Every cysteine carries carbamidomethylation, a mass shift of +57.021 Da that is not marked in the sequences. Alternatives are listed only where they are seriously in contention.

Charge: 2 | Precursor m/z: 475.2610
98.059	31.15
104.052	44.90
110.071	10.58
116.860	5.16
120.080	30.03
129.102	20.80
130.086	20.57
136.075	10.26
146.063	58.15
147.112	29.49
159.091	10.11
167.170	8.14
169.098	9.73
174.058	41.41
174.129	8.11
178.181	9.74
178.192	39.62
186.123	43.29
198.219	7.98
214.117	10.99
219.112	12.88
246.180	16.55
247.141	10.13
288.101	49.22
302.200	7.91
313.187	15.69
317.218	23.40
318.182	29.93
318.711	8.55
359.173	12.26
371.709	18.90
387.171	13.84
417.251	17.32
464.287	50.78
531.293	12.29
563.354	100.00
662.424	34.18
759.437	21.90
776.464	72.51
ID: (ac)-MNVVFAVK 99%
Chemical formula: C44H72N10O11S | Calculated mass: 948.5103 Da | Mass error: -3.0 ppm | Matched intensity: 79% | Bond coverage: 7 of 7 | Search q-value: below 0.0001 | Organism: Homo sapiens | Order not fixed by the main ion series: none
What each peak is:
98.059	31.15 [none]
104.052	44.90 [imm M]
110.071	10.58 [none]
116.860	5.16 [none]
120.080	30.03 [imm F]
129.102	20.80 [y1-H2O]
130.086	20.57 [y1-NH3]
136.075	10.26 [none]
146.063	58.15 [a1]
147.112	29.49 [y1]
159.091	10.11 [none]
167.170	8.14 [none]
169.098	9.73 [none]
174.058	41.41 [b1]
174.129	8.11 [none]
178.181	9.74 [none]
178.192	39.62 [none]
186.123	43.29 [int(NV-CO)]
198.219	7.98 [none]
214.117	10.99 [int(NV)]
219.112	12.88 [int(FA)]
246.180	16.55 [y2]
247.141	10.13 [none]
288.101	49.22 [b2]
302.200	7.91 [none]
313.187	15.69 [int(NVV)]
317.218	23.40 [y3]
318.182	29.93 [int(VFA)]
318.711	8.55 [none]
359.173	12.26 [a3]
371.709	18.90 [none]
387.171	13.84 [b3]
417.251	17.32 [int(VVFA)]
464.287	50.78 [y4]
531.293	12.29 [none]
563.354	100.00 [y5]
662.424	34.18 [y6]
759.437	21.90 [y7-NH3]
776.464	72.51 [y7]

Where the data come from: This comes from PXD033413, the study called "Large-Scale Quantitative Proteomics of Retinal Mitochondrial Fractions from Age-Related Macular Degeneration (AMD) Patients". Sampled organism(s): Homo sapiens. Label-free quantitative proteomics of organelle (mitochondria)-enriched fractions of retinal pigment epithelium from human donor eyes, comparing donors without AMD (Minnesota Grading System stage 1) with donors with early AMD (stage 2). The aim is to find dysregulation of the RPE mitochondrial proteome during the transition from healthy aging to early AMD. Conditions of this sample: material: retinal pigment epithelium, organelle-enriched fraction; clinical group: no AMD (Minnesota Grading System stage 1). The digest was prepared with trypsin. Note that the instrument was Orbitrap Fusion Lumos.